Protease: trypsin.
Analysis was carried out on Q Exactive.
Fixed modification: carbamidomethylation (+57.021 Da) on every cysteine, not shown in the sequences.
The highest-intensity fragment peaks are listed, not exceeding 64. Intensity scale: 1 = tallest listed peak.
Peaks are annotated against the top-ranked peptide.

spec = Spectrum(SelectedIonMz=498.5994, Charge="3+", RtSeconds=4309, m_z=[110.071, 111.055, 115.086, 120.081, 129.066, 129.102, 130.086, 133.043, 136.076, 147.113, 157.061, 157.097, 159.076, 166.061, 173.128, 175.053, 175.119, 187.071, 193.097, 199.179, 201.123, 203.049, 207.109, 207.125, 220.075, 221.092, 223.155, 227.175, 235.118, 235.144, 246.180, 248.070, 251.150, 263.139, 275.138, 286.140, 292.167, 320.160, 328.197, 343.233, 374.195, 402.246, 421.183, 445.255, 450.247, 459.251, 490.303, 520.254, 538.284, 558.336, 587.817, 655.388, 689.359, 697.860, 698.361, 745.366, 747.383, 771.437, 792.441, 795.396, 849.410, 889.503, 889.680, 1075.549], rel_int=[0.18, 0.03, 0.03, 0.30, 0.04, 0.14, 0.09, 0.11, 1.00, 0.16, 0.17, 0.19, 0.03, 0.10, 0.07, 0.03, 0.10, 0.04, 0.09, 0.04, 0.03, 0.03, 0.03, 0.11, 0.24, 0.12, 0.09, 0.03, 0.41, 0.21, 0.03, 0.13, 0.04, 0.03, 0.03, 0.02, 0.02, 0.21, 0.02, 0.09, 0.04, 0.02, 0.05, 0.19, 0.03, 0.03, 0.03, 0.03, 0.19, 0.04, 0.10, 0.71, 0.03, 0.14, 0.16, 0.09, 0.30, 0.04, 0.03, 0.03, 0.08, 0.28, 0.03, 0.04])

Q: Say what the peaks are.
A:
175.12  y(1) +R
402.25  y(3) +VQ
558.34  y(5) +GV
655.39  y(6) +P
328.20  y(6)^2
792.44  y(7) +H
889.50  y(8) +P
445.26  y(8)^2
1075.55  y(10) +GE
538.28  y(10)^2
587.82  y(11)^2 +V
697.86  y(13)^2 +GY
157.10  b(2) +VG
320.16  b(3) +Y
689.36  y(13)-NH3^2
129.10  a(2)
292.17  a(3)
159.08  int. GE-CO
187.07  int. GE
193.10  int. GY-CO
207.13  int. PH-CO
221.09  int. GY
235.12  int. PH
235.14  int. YV-CO
263.14  int. YV
286.14  int. VGE
421.18  int. GEPH
110.07  imm. H
136.08  imm. Y
698.36  y(13)^2 iso1

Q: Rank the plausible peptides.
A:
1) VGYVGEPHPGVVQR (99%)

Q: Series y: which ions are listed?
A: y1, y3, y5, y6, y7, y8, y10, y11 and y13.

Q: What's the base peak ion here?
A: The peak at m/z 136.076 comes from imm. Y, that is, the immonium ion of tyrosine.

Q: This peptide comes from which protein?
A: AMP-dependent synthetase/ligase domain-containing protein (THAPSDRAFT_25042, B8CDL6, Thalassiosira pseudonana), residues 365 to 378; number of other genes with the same peptide: 1.

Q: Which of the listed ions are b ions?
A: b2 and b3.